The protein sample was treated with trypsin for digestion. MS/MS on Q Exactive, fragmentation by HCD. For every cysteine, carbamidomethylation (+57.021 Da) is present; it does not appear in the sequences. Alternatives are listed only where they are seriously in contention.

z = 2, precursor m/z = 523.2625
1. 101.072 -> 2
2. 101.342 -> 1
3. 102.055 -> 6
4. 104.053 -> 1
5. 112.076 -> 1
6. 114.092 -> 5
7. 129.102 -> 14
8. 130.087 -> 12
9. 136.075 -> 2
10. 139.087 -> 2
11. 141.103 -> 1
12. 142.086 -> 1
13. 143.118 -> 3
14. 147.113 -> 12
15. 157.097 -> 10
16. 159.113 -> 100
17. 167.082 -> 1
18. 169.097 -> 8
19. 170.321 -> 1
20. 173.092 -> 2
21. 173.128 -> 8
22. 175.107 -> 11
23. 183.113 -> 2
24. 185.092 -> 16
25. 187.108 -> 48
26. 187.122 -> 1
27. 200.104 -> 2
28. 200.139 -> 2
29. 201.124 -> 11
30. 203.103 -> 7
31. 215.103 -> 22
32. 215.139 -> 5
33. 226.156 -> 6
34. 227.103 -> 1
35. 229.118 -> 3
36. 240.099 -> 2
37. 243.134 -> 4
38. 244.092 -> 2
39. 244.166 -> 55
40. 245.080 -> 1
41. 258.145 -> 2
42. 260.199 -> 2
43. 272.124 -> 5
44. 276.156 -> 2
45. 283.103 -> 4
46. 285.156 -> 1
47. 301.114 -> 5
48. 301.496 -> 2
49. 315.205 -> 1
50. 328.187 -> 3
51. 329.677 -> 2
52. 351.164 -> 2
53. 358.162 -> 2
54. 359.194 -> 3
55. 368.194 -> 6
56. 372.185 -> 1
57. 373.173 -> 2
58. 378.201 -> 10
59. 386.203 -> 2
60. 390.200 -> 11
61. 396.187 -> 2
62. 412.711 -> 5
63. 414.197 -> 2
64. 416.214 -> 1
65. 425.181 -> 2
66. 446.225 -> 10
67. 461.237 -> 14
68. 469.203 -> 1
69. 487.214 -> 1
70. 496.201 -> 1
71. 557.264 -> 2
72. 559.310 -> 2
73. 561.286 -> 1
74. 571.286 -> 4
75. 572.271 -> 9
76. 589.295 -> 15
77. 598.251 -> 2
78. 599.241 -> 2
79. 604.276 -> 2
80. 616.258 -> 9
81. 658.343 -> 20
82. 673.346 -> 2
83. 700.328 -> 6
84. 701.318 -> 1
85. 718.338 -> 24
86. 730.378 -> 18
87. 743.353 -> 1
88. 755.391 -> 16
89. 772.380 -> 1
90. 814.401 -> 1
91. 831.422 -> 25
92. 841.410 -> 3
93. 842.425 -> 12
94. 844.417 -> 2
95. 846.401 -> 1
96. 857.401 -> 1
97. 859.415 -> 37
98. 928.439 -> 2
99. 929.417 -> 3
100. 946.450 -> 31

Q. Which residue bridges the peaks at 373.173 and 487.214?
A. The step is 114.041; asparagine (N) has residue mass 114.043 and matches it.

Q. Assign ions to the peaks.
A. 102.06 immonium E | 129.10 y1-H2O | 130.09 y1-NH3 | 147.11 y1 | 159.11 a2 | 169.10 b2-H2O | 173.13 internal IS-CO | 183.11 internal IS-H2O | 187.11 b2 | 201.12 internal IS | 226.16 y2-H2O | 229.12 internal VE | 244.17 y2 | 283.10 internal EGN-H2O | 285.16 internal GNI | 301.11 internal EGN | 359.19 y3 | 372.19 internal GNIS | 373.17 b4 | 414.20 internal EGNI | 446.23 y4 | 469.20 b5-H2O | 487.21 b5 | 559.31 y5 | 673.35 y6 | 730.38 y7 | 841.41 y8-H2O | 859.42 y8

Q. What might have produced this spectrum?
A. SVEGNISDPK
Chance of being right: 0.95
Probable co-eluting peptide: VDLEQANEK [z=2] - 215.10 b2 | 276.16 y2 | 328.19 b3 | 390.20 y3 | 461.24 y4 | 589.30 y5 | 718.34 y6 | 831.42 y7 | 946.45 y8